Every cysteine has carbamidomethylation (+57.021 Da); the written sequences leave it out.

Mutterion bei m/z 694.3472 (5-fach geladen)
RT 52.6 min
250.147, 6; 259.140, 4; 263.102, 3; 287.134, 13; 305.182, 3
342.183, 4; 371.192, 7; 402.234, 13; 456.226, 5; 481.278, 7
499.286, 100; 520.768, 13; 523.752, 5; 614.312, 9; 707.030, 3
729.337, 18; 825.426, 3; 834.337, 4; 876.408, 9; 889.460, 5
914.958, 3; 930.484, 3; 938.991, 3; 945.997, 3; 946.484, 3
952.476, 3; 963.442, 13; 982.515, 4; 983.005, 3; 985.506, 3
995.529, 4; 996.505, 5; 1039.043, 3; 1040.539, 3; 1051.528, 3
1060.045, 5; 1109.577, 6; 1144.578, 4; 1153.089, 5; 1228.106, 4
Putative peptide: TGQPMINLYTDRETGKLKGEATVSFDDPPSAK via the M+1 peak 0.60 or TGQPMIN(+0.98)LYTDRETGKLKGEATVSFDDPPSAK 0.25
Protein match: RNA-binding protein FUS (FUS, P35637); Residues: 317-348; Species: Homo sapiens; Measured neutral mass: 3466.700 Da (M+1 peak)
Assignments, assuming the first:
y5 499.286
y7 729.337
b3 287.134
y4 402.234
y9 963.442
y6 614.312
y8 876.408
y5-18 481.278
y5^2 250.147
int PMIN 456.226
int PMI 342.183
a3 259.140
int FD 263.102
y3 305.182

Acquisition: The biological material was derived from Homo sapiens. Recorded for this sample: clinical group: rheumatoid arthritis; material: CD14+ monocytes; method: LC-MS/MS Q Exactive. enzyme=trypsin. Fragmentation was carried out by HCD.